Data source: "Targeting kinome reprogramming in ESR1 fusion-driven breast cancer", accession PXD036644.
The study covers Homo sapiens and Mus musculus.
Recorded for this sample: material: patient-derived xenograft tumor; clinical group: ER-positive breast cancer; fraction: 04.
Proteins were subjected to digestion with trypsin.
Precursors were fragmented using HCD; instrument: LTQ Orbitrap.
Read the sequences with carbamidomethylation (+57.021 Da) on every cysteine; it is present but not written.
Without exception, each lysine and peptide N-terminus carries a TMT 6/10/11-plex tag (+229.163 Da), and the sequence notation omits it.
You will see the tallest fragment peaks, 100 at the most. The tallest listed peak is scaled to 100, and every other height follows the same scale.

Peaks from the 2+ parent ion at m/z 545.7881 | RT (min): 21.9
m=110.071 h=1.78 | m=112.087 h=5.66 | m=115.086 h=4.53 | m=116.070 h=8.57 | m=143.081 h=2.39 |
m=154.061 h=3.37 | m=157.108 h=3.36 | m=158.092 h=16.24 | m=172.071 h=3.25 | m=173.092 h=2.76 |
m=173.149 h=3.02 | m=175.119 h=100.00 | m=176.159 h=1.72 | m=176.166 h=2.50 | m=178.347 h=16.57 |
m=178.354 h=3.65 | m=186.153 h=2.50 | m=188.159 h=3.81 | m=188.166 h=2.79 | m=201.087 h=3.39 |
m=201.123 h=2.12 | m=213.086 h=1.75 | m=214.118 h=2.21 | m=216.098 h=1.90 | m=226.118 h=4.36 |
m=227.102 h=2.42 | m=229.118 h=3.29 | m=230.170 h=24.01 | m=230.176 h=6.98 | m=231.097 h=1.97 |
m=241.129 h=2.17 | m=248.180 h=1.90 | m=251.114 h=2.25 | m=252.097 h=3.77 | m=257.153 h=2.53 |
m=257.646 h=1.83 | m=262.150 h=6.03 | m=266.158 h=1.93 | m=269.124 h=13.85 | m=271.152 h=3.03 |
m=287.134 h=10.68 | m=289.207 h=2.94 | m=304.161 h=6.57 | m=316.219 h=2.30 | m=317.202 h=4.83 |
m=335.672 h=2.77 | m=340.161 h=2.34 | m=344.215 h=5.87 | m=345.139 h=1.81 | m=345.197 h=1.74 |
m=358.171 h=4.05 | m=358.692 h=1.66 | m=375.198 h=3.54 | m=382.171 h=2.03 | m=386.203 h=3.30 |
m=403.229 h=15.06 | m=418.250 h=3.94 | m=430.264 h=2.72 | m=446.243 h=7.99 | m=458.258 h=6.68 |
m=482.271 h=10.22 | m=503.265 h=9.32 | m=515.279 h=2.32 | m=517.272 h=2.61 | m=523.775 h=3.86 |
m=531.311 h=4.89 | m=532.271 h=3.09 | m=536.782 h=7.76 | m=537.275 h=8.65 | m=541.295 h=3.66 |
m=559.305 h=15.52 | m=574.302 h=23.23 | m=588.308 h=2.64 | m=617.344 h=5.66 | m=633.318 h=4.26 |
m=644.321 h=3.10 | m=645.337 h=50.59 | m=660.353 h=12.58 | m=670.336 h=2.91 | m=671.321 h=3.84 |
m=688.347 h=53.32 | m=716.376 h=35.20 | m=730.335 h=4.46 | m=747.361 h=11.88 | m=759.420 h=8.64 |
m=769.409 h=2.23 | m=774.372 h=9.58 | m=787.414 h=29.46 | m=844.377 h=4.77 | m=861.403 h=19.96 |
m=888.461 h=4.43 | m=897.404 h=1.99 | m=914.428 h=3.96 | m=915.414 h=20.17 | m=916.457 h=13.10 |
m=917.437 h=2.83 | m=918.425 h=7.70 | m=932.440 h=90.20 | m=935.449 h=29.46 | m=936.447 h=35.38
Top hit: SEGAAAAER
How sure: 98%
Mods: only the fixed ones
Elemental formula: C41[13C]4H76N13[15N]O17
Calculated monoisotopic mass: 1089.5617 Da
Intensity explained: 43%
Bond coverage: 8 of 8
Order taken from the database: none
Assigned peaks: 112.087 -> immonium R-NH3 | 157.108 -> y1-H2O | 158.092 -> y1-NH3 | 175.119 -> y1 | 214.118 -> internal AAA | 230.170 -> intact tag | 287.134 -> y2-NH3 | 289.207 -> a1 | 304.161 -> y2 | 317.202 -> b1 | 358.171 -> y3-NH3 | 375.198 -> y3 | 418.250 -> a2 | 446.243 -> b2 | 503.265 -> b3 | 517.272 -> y5 | 536.782 -> precursor-H2O++ | 537.275 -> precursor-NH3++ | 574.302 -> b4 | 588.308 -> y6 | 617.344 -> a5 | 645.337 -> b5 | 716.376 -> b6 | 759.420 -> a7 | 769.409 -> b7-H2O | 774.372 -> y8 | 787.414 -> b7 | 888.461 -> a8 | 916.457 -> b8
Probably co-isolated: NNTEVER, 2+, precursor 545.79. Ions: 403.229 -> y3 | 458.258 -> b2 | 532.271 -> y4 | 559.305 -> b3 | 633.318 -> y5 | 688.347 -> b4 | 747.361 -> y6